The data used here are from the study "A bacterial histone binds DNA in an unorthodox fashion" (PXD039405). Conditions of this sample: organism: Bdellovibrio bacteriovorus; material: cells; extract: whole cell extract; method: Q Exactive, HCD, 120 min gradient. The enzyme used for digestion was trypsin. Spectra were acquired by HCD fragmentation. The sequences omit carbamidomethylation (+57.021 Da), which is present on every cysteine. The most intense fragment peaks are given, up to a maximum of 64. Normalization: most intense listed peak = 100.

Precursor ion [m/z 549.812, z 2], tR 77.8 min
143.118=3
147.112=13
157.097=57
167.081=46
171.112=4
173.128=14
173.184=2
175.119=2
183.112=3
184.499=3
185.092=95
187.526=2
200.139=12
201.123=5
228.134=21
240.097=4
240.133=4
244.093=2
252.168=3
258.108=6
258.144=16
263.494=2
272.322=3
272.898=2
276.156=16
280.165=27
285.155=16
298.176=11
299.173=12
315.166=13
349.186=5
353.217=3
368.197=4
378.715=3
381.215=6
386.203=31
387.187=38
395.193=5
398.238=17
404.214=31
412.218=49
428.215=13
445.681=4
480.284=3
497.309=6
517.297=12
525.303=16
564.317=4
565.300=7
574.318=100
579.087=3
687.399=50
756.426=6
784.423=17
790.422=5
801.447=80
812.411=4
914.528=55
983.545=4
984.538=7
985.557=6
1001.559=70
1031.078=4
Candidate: PSINIGIQEK - confident
Formula: C48H83N13O16; Bonds covered: 9 of 9; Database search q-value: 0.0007; Precursor neutral mass: 1097.609 Da
Matched peaks:
| m/z | ion |
|---|---|
| 147.112 | y1 |
| 276.156 | y2 |
| 404.214 | y3 |
| 517.297 | y4 |
| 574.318 | y5 |
| 687.399 | y6 |
| 801.447 | y7 |
| 914.528 | y8 |
| 1001.559 | y9 |
| 185.092 | b2 |
| 298.176 | b3 |
| 412.218 | b4 |
| 525.303 | b5 |
| 258.144 | y2-H2O |
| 386.203 | y3-H2O |
| 387.187 | y3-NH3 |
| 784.423 | y7-NH3 |
| 983.545 | y9-H2O |
| 984.538 | y9-NH3 |
| 167.081 | b2-H2O |
| 280.165 | b3-H2O |
| 395.193 | b4-NH3 |
| 564.317 | b6-H2O |
| 565.300 | b6-NH3 |
| 157.097 | a2 |
| 497.309 | a5 |
| 143.118 | int IG-CO |
| 171.112 | int IG |
| 173.128 | int SI-CO |
| 183.112 | int SI-H2O |
| 200.139 | int IN-CO |
| 201.123 | int SI |
| 228.134 | int IN |
| 240.097 | int QE-H2O |
| 258.108 | int QE |
| 285.155 | int NIG |
| 299.173 | int GIQ |
| 315.166 | int SIN |
| 398.238 | int INIG |
| 428.215 | int GIQE |